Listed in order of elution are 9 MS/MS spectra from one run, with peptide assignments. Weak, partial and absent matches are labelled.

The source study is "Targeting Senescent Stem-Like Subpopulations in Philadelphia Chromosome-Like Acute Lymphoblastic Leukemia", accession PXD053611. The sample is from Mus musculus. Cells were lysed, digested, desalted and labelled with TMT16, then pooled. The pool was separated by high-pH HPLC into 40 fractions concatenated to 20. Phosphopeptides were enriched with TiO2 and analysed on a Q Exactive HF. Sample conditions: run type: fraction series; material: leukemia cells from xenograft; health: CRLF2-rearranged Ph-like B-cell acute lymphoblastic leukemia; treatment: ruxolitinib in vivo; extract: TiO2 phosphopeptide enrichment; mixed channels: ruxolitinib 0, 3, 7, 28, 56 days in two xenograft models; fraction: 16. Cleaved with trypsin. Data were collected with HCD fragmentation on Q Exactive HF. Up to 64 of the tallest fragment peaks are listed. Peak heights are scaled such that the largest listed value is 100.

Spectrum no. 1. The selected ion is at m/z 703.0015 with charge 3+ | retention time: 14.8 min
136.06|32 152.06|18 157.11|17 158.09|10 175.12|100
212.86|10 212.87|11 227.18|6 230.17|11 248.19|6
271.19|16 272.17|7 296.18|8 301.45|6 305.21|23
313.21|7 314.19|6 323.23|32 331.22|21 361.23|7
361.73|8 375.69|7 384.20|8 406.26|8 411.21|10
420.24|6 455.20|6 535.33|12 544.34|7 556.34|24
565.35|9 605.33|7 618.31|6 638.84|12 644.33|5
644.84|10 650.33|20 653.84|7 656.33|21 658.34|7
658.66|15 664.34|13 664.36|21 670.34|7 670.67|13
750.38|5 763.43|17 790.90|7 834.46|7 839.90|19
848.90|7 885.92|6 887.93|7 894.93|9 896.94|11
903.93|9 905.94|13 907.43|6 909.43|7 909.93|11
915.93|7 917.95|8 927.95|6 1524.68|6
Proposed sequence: [+304.2071]-TGSGGVASSSES[+79.9663]NRDRR (confidence 30%); else [+304.2071]-TGSGGVASSS[+79.9663]ESNRDRR (confidence 20%); else [+304.2071]-TGSGGVAS[+79.9663]SSESNRDRR (confidence 20%); else [+304.2071]-TGSGGVASS[+79.9663]SESNRDRR (confidence 20%)
Peak labels under the best match: {"y1-H2O": 157.11, "y1-NH3": 158.09, "y1": 175.12, "cleaved tag": 305.21, "y2-H2O": 313.21, "y2-NH3": 314.19, "y2": 331.22, "b1": 406.26, "b5": 664.36, "precursor-H3PO4+++": 670.34, "precursor-H3PO4+++ 13C": 670.67, "b6": 763.43, "b7": 834.46, "b15-H3PO4++": 839.90, "b16-H3PO4++": 917.95}

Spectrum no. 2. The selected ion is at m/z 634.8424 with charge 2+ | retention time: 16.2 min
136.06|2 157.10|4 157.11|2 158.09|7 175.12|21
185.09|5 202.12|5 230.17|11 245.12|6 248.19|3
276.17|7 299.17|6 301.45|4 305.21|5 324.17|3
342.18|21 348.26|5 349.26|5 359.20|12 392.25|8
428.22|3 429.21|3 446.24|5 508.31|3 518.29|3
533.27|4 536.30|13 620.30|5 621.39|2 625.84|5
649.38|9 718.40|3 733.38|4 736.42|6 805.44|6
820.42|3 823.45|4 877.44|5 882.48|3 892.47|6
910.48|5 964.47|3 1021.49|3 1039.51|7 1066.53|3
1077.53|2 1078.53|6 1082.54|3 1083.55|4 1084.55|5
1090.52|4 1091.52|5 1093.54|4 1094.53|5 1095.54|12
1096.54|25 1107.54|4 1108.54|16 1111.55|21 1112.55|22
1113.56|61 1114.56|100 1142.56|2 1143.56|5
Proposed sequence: [+304.2071]-SGSISSSPSR (confidence 99%)
Peak labels: {"y1-H2O": 157.11, "y1-NH3": 158.09, "y1": 175.12, "y2-NH3": 245.12, "cleaved tag": 305.21, "y3-NH3": 342.18, "y3": 359.20, "b1": 392.25, "y4-H2O": 428.22, "y4-NH3": 429.21, "y4": 446.24, "a3": 508.31, "b3-H2O": 518.29, "y5": 533.27, "b3": 536.30, "y6": 620.30, "a4": 621.39, "precursor-H2O++": 625.84, "b4": 649.38, "b5-H2O": 718.40, "y7": 733.38, "b5": 736.42, "b6-H2O": 805.44, "y8": 820.42, "b6": 823.45, "y9": 877.44, "a7": 882.48, "b7-H2O": 892.47, "b7": 910.48}

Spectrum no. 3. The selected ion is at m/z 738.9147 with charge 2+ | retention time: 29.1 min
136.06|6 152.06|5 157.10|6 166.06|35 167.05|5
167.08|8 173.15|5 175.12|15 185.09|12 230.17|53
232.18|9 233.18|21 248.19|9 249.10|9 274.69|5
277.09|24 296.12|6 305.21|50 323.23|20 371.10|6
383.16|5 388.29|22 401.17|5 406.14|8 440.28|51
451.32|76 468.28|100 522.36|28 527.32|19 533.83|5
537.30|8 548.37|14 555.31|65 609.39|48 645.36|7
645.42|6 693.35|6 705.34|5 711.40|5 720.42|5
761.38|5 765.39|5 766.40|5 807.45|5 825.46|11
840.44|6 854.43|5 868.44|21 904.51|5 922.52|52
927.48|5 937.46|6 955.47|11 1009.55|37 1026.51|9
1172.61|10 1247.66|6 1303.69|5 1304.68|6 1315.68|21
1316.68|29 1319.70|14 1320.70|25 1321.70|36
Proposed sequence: [+304.2071]-YSPSESAK[+304.2071] (confidence 99%)
Peak labels: {"SP-CO internal": 157.10, "SP-H2O internal": 167.08, "SP internal": 185.09, "cleaved tag": 305.21, "SPSE internal": 401.17, "a1": 440.28, "y1": 451.32, "b1": 468.28, "y2": 522.36, "a2": 527.32, "b2-H2O": 537.30, "b2": 555.31, "y3": 609.39, "y4-H2O": 720.42, "y5-H2O": 807.45, "y5": 825.46, "a5": 840.44, "b5": 868.44, "y6-H2O": 904.51, "y6": 922.52, "a6": 927.48, "b6-H2O": 937.46, "b6": 955.47, "y7": 1009.55, "b7": 1026.51}

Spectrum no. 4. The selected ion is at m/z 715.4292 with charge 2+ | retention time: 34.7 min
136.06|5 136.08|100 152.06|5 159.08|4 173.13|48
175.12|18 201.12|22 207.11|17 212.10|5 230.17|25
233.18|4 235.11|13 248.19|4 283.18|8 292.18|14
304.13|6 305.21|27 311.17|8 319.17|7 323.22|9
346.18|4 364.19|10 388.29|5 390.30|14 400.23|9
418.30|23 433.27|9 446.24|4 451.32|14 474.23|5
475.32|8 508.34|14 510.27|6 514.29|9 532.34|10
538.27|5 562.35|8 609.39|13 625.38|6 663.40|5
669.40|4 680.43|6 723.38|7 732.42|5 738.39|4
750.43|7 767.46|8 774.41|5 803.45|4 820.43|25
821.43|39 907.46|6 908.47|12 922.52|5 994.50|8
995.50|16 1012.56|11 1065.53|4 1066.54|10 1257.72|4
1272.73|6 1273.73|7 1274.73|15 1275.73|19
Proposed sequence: [+304.2071]-LGSTSATGK[+304.2071] (confidence 99%)
Peak labels: {"cleaved tag": 305.21, "a1": 390.30, "b1": 418.30, "y1": 451.32, "b2": 475.32, "y2": 508.34, "b3": 562.35, "y3": 609.39, "b4": 663.40, "y4": 680.43, "b5-H2O": 732.42, "b5": 750.43, "y5": 767.46, "b6-H2O": 803.45, "b7": 922.52, "y8": 1012.56}

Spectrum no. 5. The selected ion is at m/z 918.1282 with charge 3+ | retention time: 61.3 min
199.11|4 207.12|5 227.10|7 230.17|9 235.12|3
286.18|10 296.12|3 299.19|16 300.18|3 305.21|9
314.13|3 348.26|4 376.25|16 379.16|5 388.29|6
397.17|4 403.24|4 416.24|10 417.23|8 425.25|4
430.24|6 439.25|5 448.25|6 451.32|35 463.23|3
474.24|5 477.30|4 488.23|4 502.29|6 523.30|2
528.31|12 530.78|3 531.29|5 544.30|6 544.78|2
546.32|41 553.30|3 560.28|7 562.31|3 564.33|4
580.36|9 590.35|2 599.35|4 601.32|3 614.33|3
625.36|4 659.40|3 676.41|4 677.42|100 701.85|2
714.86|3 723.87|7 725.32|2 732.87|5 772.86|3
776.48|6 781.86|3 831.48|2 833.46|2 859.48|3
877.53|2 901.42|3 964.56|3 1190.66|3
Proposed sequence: [+304.2071]-ATS[+79.9663]PPHLDGTSNPESTVPEK[+304.2071] (confidence 85%); else [+304.2071]-ATSPPHLDGTS[+79.9663]NPESTVPEK[+304.2071] (confidence 5%); else [+304.2071]-ATSPPHLDGT[+79.9663]SNPESTVPEK[+304.2071] (confidence 5%)
Peak labels under the best match: {"PE-CO internal": 199.11, "PH-CO internal": 207.12, "PE internal": 227.10, "PH internal": 235.12, "PES-H2O internal": 296.12, "cleaved tag": 305.21, "PES internal": 314.13, "a1": 348.26, "b1": 376.25, "b6-H3PO4++": 439.25, "y1": 451.32, "PHLD internal": 463.23, "b2": 477.30, "b6++": 488.23, "b7++": 544.78, "b3-H3PO4": 546.32, "b8-H3PO4++": 553.30, "PPHLD internal": 560.28, "y2": 580.36, "y3-H2O": 659.40, "y3": 677.42, "b12-H3PO4++": 732.87, "b12-H2O++": 772.86, "y4": 776.48, "b12++": 781.86, "y5": 877.53, "y6": 964.56, "y8": 1190.66}

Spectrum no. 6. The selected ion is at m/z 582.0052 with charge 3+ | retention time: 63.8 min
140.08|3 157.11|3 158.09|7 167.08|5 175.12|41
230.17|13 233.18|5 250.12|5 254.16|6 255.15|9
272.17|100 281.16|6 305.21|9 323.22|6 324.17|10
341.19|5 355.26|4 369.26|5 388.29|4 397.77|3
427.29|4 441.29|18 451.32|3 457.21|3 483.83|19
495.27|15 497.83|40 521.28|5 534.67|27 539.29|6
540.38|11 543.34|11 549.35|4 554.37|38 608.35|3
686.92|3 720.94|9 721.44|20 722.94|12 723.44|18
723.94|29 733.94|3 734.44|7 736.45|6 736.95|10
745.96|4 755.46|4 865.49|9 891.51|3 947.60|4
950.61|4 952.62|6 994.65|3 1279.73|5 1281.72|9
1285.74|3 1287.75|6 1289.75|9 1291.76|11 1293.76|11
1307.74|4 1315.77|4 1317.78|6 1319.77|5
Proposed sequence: [+304.2071]-K[+304.2071]GSLLPTS[+79.9663]PR (confidence 98%)
Peak labels: {"y1-H2O": 157.11, "y1-NH3": 158.09, "y1": 175.12, "y2-H2O": 254.16, "y2-NH3": 255.15, "y2": 272.17, "cleaved tag": 305.21, "y3-H3PO4": 341.19, "b1++": 369.26, "b2++": 397.77, "b3++": 441.29, "b4++": 497.83, "y5-H3PO4": 539.29, "precursor-H3PO4+++": 549.35, "b5++": 554.37, "b4": 994.65}

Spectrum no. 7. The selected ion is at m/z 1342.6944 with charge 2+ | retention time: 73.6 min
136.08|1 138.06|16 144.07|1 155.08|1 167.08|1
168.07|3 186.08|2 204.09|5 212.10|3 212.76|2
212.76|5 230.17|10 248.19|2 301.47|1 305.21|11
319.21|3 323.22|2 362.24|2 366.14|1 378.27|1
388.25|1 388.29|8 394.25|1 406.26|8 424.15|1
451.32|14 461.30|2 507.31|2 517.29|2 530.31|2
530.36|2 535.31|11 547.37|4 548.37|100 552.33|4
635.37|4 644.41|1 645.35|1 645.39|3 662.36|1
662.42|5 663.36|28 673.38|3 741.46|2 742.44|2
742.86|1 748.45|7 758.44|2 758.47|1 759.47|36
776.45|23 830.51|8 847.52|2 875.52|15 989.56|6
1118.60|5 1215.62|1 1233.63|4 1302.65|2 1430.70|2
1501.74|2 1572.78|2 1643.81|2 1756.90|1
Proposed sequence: [+304.2071]-TEQIVNEDS[+79.9663]QAAALAPNPK[+304.2071] (confidence 99%)
Peak labels: {"PN internal": 212.10, "cleaved tag": 305.21, "a1": 378.27, "b1": 406.26, "y1": 451.32, "a2": 507.31, "b2-H2O": 517.29, "y2-H2O": 530.36, "b2": 535.31, "y2": 548.37, "a3": 635.37, "y3-H2O": 644.41, "b3-H2O": 645.35, "y3-NH3": 645.39, "y3": 662.42, "b3": 663.36, "y4-H2O": 741.46, "y4-NH3": 742.44, "a4": 748.45, "b4-H2O": 758.44, "y4": 759.47, "b4": 776.45, "y5": 830.51, "a5": 847.52, "b5": 875.52, "b6": 989.56, "b7": 1118.60, "b8-H2O": 1215.62, "b8": 1233.63, "b9-H3PO4": 1302.65, "b10-H3PO4": 1430.70, "b11-H3PO4": 1501.74, "b12-H3PO4": 1572.78, "b13-H3PO4": 1643.81, "b14-H3PO4": 1756.90}

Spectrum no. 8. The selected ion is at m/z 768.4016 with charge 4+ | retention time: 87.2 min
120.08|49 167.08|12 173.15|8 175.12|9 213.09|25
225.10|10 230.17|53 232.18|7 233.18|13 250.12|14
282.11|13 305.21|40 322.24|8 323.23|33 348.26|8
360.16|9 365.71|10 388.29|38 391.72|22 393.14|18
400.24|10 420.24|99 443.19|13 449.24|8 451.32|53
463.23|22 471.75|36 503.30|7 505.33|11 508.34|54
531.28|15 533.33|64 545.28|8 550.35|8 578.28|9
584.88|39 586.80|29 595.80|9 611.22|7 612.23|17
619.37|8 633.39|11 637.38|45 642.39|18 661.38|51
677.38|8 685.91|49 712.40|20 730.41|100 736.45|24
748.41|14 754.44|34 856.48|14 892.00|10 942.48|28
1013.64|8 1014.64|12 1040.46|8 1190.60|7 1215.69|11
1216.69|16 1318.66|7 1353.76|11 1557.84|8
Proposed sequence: [+304.2071]-DLQS[+79.9663]PDFTAGFHSDK[+304.2071]VEGK[+304.2071] (confidence 99%)
Peak labels: {"imm(F)": 120.08, "PD internal": 213.09, "HS internal": 225.10, "cleaved tag": 305.21, "PDF internal": 360.16, "b1": 420.24, "y1": 451.32, "y8+++": 503.30, "a2": 505.33, "y2": 508.34, "b2": 533.33, "y5++": 584.88, "y3-H2O": 619.37, "a3": 633.39, "y3": 637.38, "y6++": 642.39, "b3": 661.38, "y7++": 685.91, "b4-H3PO4": 730.41, "y4": 736.45, "y8++": 754.44, "y10++": 856.48, "y11++": 892.00, "b6-H3PO4": 942.48, "b6": 1040.46, "b8-H3PO4": 1190.60, "b10-H3PO4": 1318.66}

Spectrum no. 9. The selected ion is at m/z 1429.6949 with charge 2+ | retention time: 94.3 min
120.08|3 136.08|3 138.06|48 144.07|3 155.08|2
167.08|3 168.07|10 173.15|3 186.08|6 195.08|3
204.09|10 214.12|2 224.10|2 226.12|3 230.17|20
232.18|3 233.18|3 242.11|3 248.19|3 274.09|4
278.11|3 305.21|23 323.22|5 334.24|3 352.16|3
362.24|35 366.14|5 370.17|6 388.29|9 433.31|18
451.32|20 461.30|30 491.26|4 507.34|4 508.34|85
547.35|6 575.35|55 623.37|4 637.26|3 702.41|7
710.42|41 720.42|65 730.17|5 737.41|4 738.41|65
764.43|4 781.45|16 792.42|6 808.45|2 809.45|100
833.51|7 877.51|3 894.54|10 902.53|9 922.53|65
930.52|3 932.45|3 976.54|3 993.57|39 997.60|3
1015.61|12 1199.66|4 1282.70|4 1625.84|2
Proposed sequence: [+304.2071]-GVNYALAPGS[+79.9663]QTSDLS[+79.9663]LPDGK[+304.2071] (confidence 50%); else [+304.2071]-GVNYALAPGSQTS[+79.9663]DLS[+79.9663]LPDGK[+304.2071] (confidence 30%); else [+304.2071]-GVNYALAPGSQT[+79.9663]SDLS[+79.9663]LPDGK[+304.2071] (confidence 15%)
Peak labels under the best match: {"imm(Y)": 136.08, "PG internal": 155.08, "VN internal": 214.12, "APG internal": 226.12, "NY internal": 278.11, "cleaved tag": 305.21, "a1": 334.24, "b1": 362.24, "a2": 433.31, "y1": 451.32, "b2": 461.30, "y2": 508.34, "a3": 547.35, "b3": 575.35, "y3": 623.37, "y4-H2O": 702.41, "a4": 710.42, "y4": 720.42, "b4": 738.41, "a5": 781.45, "b5-NH3": 792.42, "b5": 809.45, "y5": 833.51, "a6": 894.54, "y6-H3PO4": 902.53, "b6": 922.53, "b7-NH3": 976.54, "b7": 993.57, "y7-H3PO4": 1015.61}